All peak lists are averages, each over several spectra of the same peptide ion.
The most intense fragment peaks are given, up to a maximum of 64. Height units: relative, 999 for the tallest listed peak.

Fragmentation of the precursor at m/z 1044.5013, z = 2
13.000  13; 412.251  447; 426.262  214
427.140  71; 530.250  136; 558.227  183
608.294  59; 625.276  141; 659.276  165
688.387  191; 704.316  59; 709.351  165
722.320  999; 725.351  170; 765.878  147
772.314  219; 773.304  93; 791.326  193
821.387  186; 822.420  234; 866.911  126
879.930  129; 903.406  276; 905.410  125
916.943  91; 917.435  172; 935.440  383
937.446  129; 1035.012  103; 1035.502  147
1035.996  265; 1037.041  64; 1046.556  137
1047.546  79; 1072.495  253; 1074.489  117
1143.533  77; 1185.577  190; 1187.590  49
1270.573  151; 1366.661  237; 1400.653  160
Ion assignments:
- y5, 625.28
- y6 +P, 722.32
- y7 +V, 821.39
- y8 +N, 935.44
- y9 +H, 1072.50
- y10 +L, 1185.58
- y13++ +TML, 765.88
- y14++ +I, 822.42
- y15++ +D, 879.93
- y16++ +D, 937.45
- b5, 558.23
- b6 +T, 659.28
- b8 +ML, 903.41
- b12, 1366.66
- y6-H2O, 704.32
- y8-H2O, 917.44
- b4-H2O, 427.14
- b7-H2O, 772.31
- parent-H2O++, 1035.50
- parent-NH3++, 1036.00
- b7-H2O isotope, 773.30
Peptide call: DVDDITMLLHNVPYGEEK, probability 0.99
Modified residues: none
Monoisotopic mass: 2086.9881 Da
Share of listed intensity explained: 62%
Bonds covered: 11 of 17
Order taken from the database: D1-V2, M7-L8, Y14-K18

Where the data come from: The sample derives from Zea mays. The data were collected using CID fragmentation.